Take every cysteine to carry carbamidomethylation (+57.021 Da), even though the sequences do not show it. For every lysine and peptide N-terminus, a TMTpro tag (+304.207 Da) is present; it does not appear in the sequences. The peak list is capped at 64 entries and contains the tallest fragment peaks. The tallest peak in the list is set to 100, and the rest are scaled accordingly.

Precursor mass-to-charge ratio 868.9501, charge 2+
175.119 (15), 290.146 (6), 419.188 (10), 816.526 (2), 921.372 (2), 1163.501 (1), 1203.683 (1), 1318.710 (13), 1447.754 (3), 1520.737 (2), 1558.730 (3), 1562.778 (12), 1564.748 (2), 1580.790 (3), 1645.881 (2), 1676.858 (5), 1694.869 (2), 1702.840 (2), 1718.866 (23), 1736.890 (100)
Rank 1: IRLECQVDEDR
ID confidence: firm, 99%
Competing matches: none
PTMs: only the fixed ones | Monoisotopic mass: 1735.8848 Da | Error: +0.5 ppm | Matched intensity: 80% | Protein match: Titin (TTN, A0A9F5I8Y1) | Precursor neutral mass: 1735.886 Da | Residues the ladder does not order: I1-R2, L3-E4, C5-V7
What each peak is: 175.12 y1, 290.15 y2, 419.19 y3, 816.53 b4, 921.37 y7, 1163.50 y9, 1203.68 b7, 1318.71 b8, 1447.75 b9, 1562.78 b10, 1736.89 parent

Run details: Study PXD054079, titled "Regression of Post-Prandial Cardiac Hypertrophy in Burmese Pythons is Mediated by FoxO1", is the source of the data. Taxon: Python bivittatus. Ventricle lysed in SDS buffer, reduced/alkylated, SP3 digestion with Lys-C/trypsin, TMTpro 16-plex labelling, high-pH reversed-phase fractionation into 12 fractions, nano C18 LC on Q Exactive HF-X, HCD MS2 data-dependent top-15. Recorded for this sample: material: heart ventricle tissue; mixed: pooled feeding timepoints (TMT multiplex). Digest: trypsin. Spectrometer: Q Exactive HF-X. Processing: isotope clusters collapsed and converted to charge 1; other peaks left as measured.